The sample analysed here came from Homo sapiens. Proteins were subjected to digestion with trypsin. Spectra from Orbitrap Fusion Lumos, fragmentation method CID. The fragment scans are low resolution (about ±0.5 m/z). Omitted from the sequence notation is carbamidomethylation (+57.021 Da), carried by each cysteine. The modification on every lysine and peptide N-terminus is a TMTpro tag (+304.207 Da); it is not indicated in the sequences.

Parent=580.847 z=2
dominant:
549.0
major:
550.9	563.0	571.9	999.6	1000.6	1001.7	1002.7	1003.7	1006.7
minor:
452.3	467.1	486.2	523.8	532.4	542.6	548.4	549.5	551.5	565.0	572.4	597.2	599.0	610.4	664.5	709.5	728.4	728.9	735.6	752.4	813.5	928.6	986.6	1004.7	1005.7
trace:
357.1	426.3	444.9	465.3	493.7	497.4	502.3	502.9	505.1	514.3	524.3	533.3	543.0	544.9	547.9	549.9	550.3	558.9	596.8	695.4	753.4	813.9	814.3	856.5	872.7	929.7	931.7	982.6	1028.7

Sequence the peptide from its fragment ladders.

Precursor neutral mass is 1159.679 Da (m/z 580.847, charge state 2+).

From the C-terminus, the y series, with water plus one proton (19.018) as its origin:
y ion 426.3: +407.3 = a gap that this step does not resolve
y ion 497.4: +71.1 = A
y ion 610.4: +113.0 = L/I
y ion 709.5: +99.1 = V
Last y ion to whole peptide (MH+): 451.2 = F with the terminal +304.21

b fragments, read from the N-terminus, starting with one proton (1.007):
b1 452.3: +451.3 = F with the terminal +304.21
b2 551.5: +99.2 = V
b3 664.5: +113.0 = L/I
b4 735.6: +71.1 = A
b5 872.7: +137.1 = H
b ion 986.6: +113.9 = maybe N, or G + G
From the final b ion to the full peptide (MH+, water subtracted): 156.1 = R

What the steps support is FVLAH<gap 113.9>R; they leave the rest open. L = Leu or Ile.

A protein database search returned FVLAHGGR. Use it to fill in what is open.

- GG: calculated 114.043, observed 113.9
Its calculated mass is 1159.679 Da, and the precursor gives 1159.679.

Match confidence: firm, 99%
Peaks accounted for:
| m/z | ion |
|---|---|
| 426.3 | y4 |
| 497.4 | y5 |
| 610.4 | y6 |
| 709.5 | y7 |
| 452.3 | b1 |
| 551.5 | b2 |
| 664.5 | b3 |
| 735.6 | b4 |
| 872.7 | b5 |
| 986.6 | b7 |
| 571.9 | prec-H2O(2+) |